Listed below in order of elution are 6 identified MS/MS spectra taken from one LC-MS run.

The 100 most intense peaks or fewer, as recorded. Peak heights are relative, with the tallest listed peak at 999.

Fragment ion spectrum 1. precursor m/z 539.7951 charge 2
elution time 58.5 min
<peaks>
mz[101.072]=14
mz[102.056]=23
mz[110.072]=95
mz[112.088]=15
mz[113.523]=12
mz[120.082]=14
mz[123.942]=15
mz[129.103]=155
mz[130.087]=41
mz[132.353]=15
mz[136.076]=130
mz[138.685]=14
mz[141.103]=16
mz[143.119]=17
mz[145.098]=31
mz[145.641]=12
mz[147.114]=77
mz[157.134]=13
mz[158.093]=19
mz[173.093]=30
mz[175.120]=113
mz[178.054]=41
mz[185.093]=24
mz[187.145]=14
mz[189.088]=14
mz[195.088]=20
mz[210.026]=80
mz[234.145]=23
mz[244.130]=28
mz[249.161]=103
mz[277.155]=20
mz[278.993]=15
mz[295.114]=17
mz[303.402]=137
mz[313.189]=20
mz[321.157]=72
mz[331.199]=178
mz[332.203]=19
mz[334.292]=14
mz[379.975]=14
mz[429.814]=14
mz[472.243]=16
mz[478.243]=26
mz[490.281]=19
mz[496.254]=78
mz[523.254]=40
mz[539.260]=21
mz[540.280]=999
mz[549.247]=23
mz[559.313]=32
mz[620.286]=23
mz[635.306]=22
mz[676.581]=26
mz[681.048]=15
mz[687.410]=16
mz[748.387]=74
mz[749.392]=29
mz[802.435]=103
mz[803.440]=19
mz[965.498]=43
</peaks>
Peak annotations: {"129.103": "y1-H2O", "130.087": "y1-NH3", "136.076": "immonium Y", "147.114": "y1", "234.145": "y2", "249.161": "a2", "277.155": "b2", "313.189": "y3-H2O", "331.199": "y3", "332.203": "y3+i", "472.243": "int DKID", "559.313": "y5", "687.410": "y6", "748.387": "b6", "749.392": "b6+i", "802.435": "y7", "803.440": "y7+i", "965.498": "y8"}
Match: LYDKIDPSK [99%]
PTMs: none; Theoretical neutral mass: 1077.5706 Da; Bond coverage: 7 of 8; Order taken from the database: I5-D6

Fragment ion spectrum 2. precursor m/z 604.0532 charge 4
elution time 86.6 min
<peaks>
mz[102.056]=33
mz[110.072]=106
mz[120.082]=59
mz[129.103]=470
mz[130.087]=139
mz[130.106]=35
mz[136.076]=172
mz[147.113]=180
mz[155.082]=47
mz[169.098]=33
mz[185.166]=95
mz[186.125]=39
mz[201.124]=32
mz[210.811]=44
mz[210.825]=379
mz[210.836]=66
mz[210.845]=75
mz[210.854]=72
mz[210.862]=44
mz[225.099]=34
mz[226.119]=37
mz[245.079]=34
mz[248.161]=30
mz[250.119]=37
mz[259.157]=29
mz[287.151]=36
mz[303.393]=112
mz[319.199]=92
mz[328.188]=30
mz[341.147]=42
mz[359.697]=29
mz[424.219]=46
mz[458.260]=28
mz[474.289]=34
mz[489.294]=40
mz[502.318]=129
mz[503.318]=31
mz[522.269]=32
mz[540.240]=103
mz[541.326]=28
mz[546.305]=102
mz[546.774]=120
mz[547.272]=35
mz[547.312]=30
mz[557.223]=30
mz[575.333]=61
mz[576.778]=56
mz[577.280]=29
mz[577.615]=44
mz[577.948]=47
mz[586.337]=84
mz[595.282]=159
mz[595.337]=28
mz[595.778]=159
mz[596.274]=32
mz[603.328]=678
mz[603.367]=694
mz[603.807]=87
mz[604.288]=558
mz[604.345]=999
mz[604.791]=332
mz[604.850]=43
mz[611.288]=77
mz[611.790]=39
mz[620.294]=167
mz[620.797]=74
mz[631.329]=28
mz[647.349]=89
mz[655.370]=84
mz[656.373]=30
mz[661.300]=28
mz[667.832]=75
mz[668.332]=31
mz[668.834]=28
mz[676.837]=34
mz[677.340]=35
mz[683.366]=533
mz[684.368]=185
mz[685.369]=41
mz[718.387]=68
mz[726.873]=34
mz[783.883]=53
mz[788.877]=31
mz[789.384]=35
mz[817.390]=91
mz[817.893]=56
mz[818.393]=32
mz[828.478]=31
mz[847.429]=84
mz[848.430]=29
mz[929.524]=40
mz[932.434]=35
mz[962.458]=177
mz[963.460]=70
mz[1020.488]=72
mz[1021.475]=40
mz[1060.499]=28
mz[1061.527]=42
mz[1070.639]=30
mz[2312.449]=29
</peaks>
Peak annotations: {"102.056": "immonium E", "110.072": "immonium H", "120.082": "immonium F", "129.103": "y1-H2O", "130.087": "y1-NH3", "130.106": "y1-H2O+i", "147.113": "y1", "248.161": "y2", "287.151": "b2-NH3", "319.199": "y3", "328.188": "int LVD", "341.147": "int PGGE", "359.697": "y7(2+)", "424.219": "y8(2+)", "546.305": "b4", "547.312": "b4+i", "557.223": "int PGGEES", "576.778": "b10(2+)", "577.280": "b10(2+)+i", "577.615": "y17(3+)", "577.948": "y17(3+)+i", "611.288": "b11-H2O(2+)", "611.790": "b11-H2O(2+)+i", "620.294": "b11(2+)", "620.797": "b11(2+)+i", "631.329": "y12(2+)", "647.349": "y6", "655.370": "a5", "656.373": "a5+i", "667.832": "b12-H2O(2+)", "668.332": "b12-H2O(2+)+i", "668.834": "b12-H2O(2+)+2i", "676.837": "b12(2+)", "677.340": "b12(2+)+i", "683.366": "b5", "684.368": "b5+i", "685.369": "b5+2i", "718.387": "y7", "783.883": "b14(2+)", "788.877": "y15(2+)", "789.384": "y15(2+)+i", "817.390": "y16(2+)", "817.893": "y16(2+)+i", "818.393": "y16(2+)+2i", "847.429": "y8", "848.430": "y8+i", "962.458": "y9", "963.460": "y9+i", "1061.527": "y10"}
Match: FRLEHPGGEESLVDEAGRDATK [99%]
PTMs: none; Theoretical neutral mass: 2412.1670 Da; Bond coverage: 14 of 21; Order taken from the database: F1-E4, G8-E10, G17-D19

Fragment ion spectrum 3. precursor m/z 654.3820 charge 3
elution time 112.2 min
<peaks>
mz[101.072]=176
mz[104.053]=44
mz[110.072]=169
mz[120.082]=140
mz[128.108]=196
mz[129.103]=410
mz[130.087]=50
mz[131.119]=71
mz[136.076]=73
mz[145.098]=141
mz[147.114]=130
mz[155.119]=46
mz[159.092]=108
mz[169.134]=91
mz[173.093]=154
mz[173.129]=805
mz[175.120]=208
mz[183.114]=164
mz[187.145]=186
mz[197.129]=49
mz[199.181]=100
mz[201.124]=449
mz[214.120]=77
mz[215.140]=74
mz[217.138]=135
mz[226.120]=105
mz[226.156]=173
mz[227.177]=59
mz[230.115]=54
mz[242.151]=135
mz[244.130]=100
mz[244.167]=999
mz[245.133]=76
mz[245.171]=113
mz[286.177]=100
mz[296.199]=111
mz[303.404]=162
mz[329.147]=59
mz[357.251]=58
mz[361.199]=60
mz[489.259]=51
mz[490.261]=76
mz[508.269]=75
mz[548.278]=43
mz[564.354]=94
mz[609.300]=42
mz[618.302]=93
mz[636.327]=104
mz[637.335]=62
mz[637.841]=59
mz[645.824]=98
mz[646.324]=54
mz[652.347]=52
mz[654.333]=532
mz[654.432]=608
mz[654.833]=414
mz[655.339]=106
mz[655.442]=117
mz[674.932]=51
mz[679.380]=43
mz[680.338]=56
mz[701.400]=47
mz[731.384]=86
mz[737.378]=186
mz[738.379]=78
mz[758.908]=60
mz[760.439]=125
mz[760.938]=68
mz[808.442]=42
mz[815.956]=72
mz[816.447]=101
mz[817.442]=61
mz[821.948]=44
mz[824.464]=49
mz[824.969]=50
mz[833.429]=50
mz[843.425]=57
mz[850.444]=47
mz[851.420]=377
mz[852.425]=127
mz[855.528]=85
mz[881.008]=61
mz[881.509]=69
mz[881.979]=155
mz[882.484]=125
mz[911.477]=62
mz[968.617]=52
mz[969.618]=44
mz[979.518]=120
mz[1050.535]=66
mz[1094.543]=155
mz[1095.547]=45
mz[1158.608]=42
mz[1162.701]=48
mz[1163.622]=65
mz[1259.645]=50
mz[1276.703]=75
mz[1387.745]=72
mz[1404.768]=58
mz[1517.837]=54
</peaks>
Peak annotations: {"101.072": "immonium Q", "110.072": "immonium H", "129.103": "y1-H2O", "130.087": "y1-NH3", "147.114": "y1", "173.129": "a2", "183.114": "b2-H2O", "201.124": "b2", "226.156": "y2-H2O", "244.167": "y2", "245.171": "y2+i", "296.199": "b3-H2O", "357.251": "y3", "701.400": "y13-NH3(2+)", "760.439": "y14(2+)", "760.938": "y14(2+)+i", "815.956": "y15-NH3(2+)", "824.464": "y15(2+)", "824.969": "y15(2+)+i", "855.528": "y8", "881.008": "y16(2+)", "881.509": "y16(2+)+i", "968.617": "y9", "969.618": "y9+i", "1162.701": "y11"}
Match: VTLQTQQGHLSVAQLIPK [99%]
PTMs: none; Theoretical neutral mass: 1960.1106 Da; Bond coverage: 9 of 17; From protein: BcDNA.GH02431 (Dic1, Q9Y166); Order taken from the database: V1-T2, T5-Q7, G8-H9, S11-L15
Likely co-fragmented peptide: TVFVGRPAVWGLAYNGQK, 3+, precursor 655.03. Ions: y5 609.300, y6 680.338, y8 850.444, b14 1517.837

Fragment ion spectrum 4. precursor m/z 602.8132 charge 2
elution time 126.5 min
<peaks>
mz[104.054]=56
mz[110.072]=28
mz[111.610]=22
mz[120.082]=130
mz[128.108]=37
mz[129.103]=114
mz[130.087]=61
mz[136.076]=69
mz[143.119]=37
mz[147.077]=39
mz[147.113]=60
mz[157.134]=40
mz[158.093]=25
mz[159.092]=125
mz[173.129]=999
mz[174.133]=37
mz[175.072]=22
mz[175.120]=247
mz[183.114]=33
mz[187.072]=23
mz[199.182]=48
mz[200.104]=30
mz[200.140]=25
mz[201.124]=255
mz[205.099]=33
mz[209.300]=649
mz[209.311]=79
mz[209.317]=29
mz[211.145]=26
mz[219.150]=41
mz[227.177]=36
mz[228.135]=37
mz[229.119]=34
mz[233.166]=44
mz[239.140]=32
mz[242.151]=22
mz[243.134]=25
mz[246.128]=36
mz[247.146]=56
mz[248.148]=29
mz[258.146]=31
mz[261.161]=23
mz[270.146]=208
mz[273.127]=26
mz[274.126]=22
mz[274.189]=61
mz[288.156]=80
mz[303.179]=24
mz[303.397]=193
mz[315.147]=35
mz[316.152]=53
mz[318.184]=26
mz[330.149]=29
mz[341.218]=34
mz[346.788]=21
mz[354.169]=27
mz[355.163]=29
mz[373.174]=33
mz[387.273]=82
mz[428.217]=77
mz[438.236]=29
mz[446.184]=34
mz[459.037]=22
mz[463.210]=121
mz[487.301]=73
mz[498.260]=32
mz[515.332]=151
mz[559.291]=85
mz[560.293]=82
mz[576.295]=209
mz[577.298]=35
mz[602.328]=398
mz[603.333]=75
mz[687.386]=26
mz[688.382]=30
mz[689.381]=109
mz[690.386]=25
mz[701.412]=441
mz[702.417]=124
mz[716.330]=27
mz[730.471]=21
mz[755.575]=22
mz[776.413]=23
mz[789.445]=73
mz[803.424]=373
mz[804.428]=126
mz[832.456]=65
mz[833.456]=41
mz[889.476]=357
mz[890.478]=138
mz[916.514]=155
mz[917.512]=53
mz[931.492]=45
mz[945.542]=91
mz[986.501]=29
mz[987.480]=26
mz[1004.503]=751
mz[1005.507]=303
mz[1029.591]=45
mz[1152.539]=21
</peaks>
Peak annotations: {"104.054": "immonium M", "158.093": "y1-NH3", "159.092": "immonium W", "173.129": "a2", "174.133": "a2+i", "175.120": "y1", "183.114": "b2-H2O", "201.124": "b2", "229.119": "int LD", "242.151": "int QL", "274.189": "y2", "288.156": "a3", "315.147": "int WQ", "316.152": "b3", "341.218": "int QLV", "355.163": "b4-H2O", "373.174": "b4", "387.273": "y3", "515.332": "y4", "701.412": "y5", "702.417": "y5+i", "832.456": "y6", "833.456": "y6+i", "889.476": "y7", "890.478": "y7+i", "986.501": "y8-H2O", "987.480": "y8-NH3", "1004.503": "y8", "1005.507": "y8+i"}
Match: SLDGMWQLVR [99%]
PTMs: none; Theoretical neutral mass: 1203.6070 Da; Bond coverage: 8 of 9; From protein: Beta-glucuronidase (betaGlu, Q9V9T9); Order taken from the database: S1-L2

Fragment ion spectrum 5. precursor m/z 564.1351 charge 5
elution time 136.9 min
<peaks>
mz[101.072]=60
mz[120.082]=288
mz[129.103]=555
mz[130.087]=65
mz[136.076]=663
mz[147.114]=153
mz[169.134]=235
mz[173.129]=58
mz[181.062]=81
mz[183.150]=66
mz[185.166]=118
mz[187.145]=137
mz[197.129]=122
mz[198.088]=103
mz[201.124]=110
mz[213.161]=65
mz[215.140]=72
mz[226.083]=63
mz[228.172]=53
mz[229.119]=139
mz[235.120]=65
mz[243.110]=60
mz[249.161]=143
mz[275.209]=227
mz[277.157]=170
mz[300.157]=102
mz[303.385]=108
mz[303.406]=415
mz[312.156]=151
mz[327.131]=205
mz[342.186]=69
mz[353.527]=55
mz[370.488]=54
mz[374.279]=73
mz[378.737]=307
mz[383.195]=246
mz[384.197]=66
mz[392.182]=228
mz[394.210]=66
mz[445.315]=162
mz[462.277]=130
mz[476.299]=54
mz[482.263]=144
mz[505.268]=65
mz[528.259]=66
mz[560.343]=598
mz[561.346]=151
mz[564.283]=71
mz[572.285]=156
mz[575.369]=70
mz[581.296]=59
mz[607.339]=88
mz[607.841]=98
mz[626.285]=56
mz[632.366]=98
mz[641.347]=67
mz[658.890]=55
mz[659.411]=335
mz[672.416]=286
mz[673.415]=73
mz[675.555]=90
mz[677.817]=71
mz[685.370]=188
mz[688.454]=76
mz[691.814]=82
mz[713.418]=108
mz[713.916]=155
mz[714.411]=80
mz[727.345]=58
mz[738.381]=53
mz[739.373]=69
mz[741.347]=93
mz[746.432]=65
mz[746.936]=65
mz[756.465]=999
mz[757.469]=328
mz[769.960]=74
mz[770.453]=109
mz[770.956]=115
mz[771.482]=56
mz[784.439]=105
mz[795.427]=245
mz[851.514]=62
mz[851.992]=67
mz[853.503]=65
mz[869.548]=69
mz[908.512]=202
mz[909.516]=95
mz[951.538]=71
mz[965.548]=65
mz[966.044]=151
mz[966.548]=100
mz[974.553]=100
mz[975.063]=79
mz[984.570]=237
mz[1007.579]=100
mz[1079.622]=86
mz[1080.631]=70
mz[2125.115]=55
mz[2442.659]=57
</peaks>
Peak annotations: {"101.072": "a1", "129.103": "y1-H2O", "130.087": "y1-NH3", "136.076": "immonium Y", "147.114": "y1", "169.134": "int PV-CO", "185.166": "int LV-CO", "187.145": "int TI-CO", "197.129": "int PV", "201.124": "int LD-CO", "213.161": "int LV", "215.140": "int TI", "226.083": "b2-NH3", "228.172": "int VK", "229.119": "int LD", "235.120": "int PH", "243.110": "b2", "249.161": "int IY-CO", "275.209": "y2", "277.157": "int IY", "300.157": "int IGE", "312.156": "int PVD", "327.131": "b3-NH3", "374.279": "y3", "378.737": "y7(2+)", "383.195": "int PVDA", "384.197": "int PVDA+i", "392.182": "int YLD", "445.315": "y4", "476.299": "int LKPH", "482.263": "int PVDAV", "505.268": "int IYLD", "560.343": "y5", "561.346": "y5+i", "607.339": "b11-H2O(2+)", "607.841": "b11-H2O(2+)+i", "626.285": "b6-NH3", "659.411": "y6", "713.418": "b13-H2O(2+)", "713.916": "b13-NH3(2+)", "714.411": "b13-NH3(2+)+i", "738.381": "b7-H2O", "739.373": "b7-NH3", "756.465": "y7", "757.469": "y7+i", "769.960": "b14-H2O(2+)", "770.453": "b14-NH3(2+)", "770.956": "b14-NH3(2+)+i", "851.992": "b15-NH3(2+)", "853.503": "y15-NH3(2+)", "869.548": "y8", "965.548": "b17-H2O(2+)", "966.044": "b17-NH3(2+)", "966.548": "b17-NH3(2+)+i", "974.553": "b17(2+)", "975.063": "b17(2+)+i", "984.570": "y9", "1079.622": "b19(2+)"}
Match: QNTIGELLKPHLVIYLDLPVDAVKK [90%]
PTMs: none; Theoretical neutral mass: 2815.6212 Da; Bond coverage: 10 of 24; From protein: NADH dehydrogenase [ubiquinone] 1 alpha subcomplex subunit 10, mitochondrial (ND-42, P91929); Order taken from the database: Q1-N2, T3-L16

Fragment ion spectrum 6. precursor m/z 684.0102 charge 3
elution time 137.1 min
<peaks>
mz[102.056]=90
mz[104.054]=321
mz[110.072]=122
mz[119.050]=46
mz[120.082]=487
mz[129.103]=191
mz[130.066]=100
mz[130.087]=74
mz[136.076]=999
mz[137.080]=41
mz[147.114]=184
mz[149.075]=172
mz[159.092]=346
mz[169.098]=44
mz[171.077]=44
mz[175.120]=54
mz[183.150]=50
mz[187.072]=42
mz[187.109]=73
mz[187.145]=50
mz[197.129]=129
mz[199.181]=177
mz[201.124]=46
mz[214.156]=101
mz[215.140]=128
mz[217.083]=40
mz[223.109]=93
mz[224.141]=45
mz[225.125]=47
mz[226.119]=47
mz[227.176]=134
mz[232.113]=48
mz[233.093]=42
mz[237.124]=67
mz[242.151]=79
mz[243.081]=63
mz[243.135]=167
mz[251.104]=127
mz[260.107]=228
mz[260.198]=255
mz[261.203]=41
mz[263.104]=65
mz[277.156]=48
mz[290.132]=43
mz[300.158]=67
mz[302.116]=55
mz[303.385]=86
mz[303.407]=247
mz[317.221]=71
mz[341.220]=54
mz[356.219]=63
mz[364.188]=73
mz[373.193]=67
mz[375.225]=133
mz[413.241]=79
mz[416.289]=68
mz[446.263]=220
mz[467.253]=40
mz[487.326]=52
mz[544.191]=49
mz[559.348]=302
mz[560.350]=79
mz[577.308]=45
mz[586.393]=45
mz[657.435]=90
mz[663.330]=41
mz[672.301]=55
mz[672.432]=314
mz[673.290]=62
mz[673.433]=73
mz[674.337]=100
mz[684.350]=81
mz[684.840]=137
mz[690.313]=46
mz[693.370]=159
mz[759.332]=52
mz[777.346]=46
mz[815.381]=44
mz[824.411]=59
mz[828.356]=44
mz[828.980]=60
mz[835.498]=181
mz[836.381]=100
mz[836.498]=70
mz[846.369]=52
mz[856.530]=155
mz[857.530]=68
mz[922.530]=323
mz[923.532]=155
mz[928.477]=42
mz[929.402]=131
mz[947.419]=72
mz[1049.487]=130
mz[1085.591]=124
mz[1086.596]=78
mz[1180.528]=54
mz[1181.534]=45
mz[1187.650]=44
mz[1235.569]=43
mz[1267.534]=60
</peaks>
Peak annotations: {"102.056": "immonium E", "120.082": "immonium F", "129.103": "y1-H2O", "130.087": "y1-NH3", "136.076": "immonium Y", "137.080": "immonium Y+i", "147.114": "y1", "187.072": "int GE", "199.181": "int LL-CO", "214.156": "a2", "217.083": "int ES", "223.109": "int YS-CO", "224.141": "b2-H2O", "225.125": "b2-NH3", "227.176": "int LL", "233.093": "int YS-H2O", "242.151": "b2", "251.104": "int YS", "260.198": "y2", "261.203": "y2+i", "263.104": "int FD", "277.156": "int YL", "300.158": "int LAD", "364.188": "int SYL", "375.225": "y3", "413.241": "int LLAD", "446.263": "y4", "559.348": "y5", "560.350": "y5+i", "672.301": "b6-H2O", "672.432": "y6", "673.290": "b6-NH3", "673.433": "y6+i", "690.313": "b6", "759.332": "b7-H2O", "777.346": "b7", "835.498": "y7", "836.498": "y7+i", "846.369": "b8-H2O", "922.530": "y8", "923.532": "y8+i", "947.419": "b9-H2O", "1085.591": "y9", "1086.596": "y9+i"}
Match: QLFDGESSTYSYLLADLK [99%]
PTMs: none; Theoretical neutral mass: 2048.9943 Da; Bond coverage: 12 of 17; From protein: Persulfide dioxygenase ETHE1, mitochondrial (CG30022;CG30023, Q86PD3); Order taken from the database: Q1-L2, F3-E6, S8-T9

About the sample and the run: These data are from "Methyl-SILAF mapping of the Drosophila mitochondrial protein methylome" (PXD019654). Sample organism: Drosophila melanogaster. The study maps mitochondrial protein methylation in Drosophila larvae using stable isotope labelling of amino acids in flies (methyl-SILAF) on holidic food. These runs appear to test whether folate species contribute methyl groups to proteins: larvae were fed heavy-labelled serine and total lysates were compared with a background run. Digestion: trypsin. The fragments were produced by HCD.